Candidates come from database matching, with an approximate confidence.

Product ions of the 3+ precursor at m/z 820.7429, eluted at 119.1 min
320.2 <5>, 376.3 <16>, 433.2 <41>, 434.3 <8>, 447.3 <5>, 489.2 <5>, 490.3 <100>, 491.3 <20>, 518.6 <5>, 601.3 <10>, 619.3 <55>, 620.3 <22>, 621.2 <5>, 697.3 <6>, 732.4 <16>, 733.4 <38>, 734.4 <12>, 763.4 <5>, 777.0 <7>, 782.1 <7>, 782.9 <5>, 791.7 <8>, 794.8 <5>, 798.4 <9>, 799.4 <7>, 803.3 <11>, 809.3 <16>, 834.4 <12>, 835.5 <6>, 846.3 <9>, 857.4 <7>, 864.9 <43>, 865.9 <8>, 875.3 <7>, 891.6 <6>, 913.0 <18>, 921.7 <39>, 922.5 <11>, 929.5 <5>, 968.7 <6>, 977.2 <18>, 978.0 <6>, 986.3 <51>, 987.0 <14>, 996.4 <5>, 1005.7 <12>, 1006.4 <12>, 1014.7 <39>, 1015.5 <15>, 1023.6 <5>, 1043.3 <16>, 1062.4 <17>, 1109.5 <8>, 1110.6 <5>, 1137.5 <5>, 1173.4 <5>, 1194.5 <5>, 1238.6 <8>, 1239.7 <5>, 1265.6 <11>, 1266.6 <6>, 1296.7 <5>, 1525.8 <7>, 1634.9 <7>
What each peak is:
mz,ion
320.2,b3-H2O
376.3,y1
433.2,y2
434.3,y2 M+1
490.3,y3
491.3,y3 M+1
601.3,y4-H2O
619.3,y4
732.4,y5
733.4,b7
734.4,b7 M+1
834.4,b8
835.5,b8 M+1
864.9,b16++ or y14++
921.7,b17++
977.2,b18-H2O++
986.3,b18++
1005.7,b19-H2O++
1014.7,b19++
1043.3,b20++
1062.4,y18++
1265.6,b12
1266.6,b12 M+1
Sequence: SSYPGQITGNM[Oxidation]IC[Carbamidomethyl]VGFLEGGK[TMT6plex]
Probability: 99%
Other contenders: none found
Modifications: oxidation on M11, carbamidomethylation on C13 and a TMT 6/10/11-plex tag on K21
Monoisotopic mass: 2459.2028 Da
Error: +1.7 ppm
Share of listed intensity explained: 65%
Bond coverage: 9 of 20
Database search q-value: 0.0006
From protein: Trypsin (P00761)
Residues: 158-178
Taxon: Sus scrofa
Residues the ladder does not order: S1-Y3, P4-I7, G9-I12, C13-F16

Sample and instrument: Sample: Homo sapiens. Sample conditions: strain: SH-SY5Y; material: cell lysate; extract: streptavidin enrichment of probe-labelled proteins. Enzyme: trypsin. These are CID spectra acquired on Orbitrap Fusion Lumos. Fragment masses are of low resolution, good to about 0.5 m/z.